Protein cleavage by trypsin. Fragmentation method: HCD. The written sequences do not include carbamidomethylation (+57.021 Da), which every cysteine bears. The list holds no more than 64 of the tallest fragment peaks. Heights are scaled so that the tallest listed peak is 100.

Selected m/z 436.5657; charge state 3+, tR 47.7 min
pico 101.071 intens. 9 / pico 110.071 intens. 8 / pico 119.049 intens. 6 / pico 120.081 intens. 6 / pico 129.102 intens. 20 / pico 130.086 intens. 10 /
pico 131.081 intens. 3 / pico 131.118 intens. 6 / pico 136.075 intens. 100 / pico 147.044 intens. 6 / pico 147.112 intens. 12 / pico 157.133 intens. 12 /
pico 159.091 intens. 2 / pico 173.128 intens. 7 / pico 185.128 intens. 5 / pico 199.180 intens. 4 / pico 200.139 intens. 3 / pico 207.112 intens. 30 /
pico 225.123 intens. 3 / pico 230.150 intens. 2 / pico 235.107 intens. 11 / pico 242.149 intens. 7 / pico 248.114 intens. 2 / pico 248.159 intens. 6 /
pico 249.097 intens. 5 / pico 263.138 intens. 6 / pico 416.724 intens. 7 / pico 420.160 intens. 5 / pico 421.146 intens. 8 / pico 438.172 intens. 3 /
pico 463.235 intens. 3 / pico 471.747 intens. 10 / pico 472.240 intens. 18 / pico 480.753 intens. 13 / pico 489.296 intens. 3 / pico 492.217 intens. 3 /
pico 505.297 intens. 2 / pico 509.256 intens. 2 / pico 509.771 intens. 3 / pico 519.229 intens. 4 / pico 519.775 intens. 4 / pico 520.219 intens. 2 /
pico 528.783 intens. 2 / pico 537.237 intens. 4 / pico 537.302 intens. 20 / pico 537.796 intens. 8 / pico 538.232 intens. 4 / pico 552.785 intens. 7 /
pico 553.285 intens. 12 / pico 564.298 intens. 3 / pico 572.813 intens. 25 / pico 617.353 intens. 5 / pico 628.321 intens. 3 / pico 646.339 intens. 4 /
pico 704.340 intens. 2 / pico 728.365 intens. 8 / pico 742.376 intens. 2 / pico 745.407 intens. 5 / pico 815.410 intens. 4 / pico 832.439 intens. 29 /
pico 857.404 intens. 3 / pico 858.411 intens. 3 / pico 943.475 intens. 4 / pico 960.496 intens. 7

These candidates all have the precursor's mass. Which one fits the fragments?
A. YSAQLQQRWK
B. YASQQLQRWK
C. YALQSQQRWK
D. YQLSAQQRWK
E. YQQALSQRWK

C

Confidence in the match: confident
Fragment ions:
- imm. Q, 101.071
- y1-H2O, 129.102
- y1-NH3, 130.086
- imm. Y, 136.075
- y1, 147.112
- AL-CO internal, 157.133
- imm. W, 159.091
- AL internal, 185.128
- a2, 207.112
- b2, 235.107
- LQ internal, 242.149
- y6 2+, 416.724
- y7-H2O 2+, 471.747
- y7-NH3 2+, 472.240
- y7 2+, 480.753
- y3, 489.296
- y8-NH3 2+, 528.783
- y9-NH3 2+, 564.298
- y9 2+, 572.813
- y4, 617.353
- y5, 745.407
- y6-NH3, 815.410
- y6, 832.439
- y7-NH3, 943.475
- y7, 960.496